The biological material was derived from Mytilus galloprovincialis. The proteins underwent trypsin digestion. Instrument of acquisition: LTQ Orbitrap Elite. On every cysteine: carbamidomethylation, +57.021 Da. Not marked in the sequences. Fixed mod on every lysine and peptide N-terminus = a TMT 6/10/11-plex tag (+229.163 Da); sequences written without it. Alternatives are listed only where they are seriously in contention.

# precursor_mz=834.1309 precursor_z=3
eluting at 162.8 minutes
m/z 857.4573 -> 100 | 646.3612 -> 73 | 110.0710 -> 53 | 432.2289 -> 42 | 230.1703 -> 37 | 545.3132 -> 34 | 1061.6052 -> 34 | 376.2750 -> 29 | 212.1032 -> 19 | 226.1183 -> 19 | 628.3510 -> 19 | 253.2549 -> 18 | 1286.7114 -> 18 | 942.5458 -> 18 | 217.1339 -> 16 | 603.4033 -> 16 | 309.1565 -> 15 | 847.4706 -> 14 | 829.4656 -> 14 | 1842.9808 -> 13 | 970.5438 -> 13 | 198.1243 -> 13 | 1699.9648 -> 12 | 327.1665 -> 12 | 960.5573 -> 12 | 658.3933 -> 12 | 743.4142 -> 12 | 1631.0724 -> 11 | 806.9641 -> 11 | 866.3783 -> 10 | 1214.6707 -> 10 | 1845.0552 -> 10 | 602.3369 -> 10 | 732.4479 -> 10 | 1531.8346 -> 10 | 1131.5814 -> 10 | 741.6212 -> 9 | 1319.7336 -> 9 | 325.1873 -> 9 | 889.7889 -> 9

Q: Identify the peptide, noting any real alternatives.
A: SDITPNIPFPQTLDENLK, 0.99

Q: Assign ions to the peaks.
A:
| m/z | ion |
|---|---|
| 198.1243 | PQ-CO internal |
| 212.1032 | PN internal |
| 226.1183 | PQ internal |
| 230.1703 | cleaved tag |
| 309.1565 | PQT-H2O internal |
| 325.1873 | PNI internal |
| 327.1665 | PQT internal |
| 376.2750 | y1 |
| 432.2289 | b2 |
| 545.3132 | b3 |
| 603.4033 | y3 |
| 628.3510 | b4-H2O |
| 646.3612 | b4 |
| 732.4479 | y4 |
| 743.4142 | b5 |
| 829.4656 | y5-H2O |
| 847.4706 | y5 |
| 857.4573 | b6 |
| 942.5458 | y6-H2O |
| 960.5573 | y6 |
| 970.5438 | b7 |
| 1061.6052 | y7 |
| 1214.6707 | b9 |
| 1286.7114 | y9 |

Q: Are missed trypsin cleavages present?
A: The peptide contains none.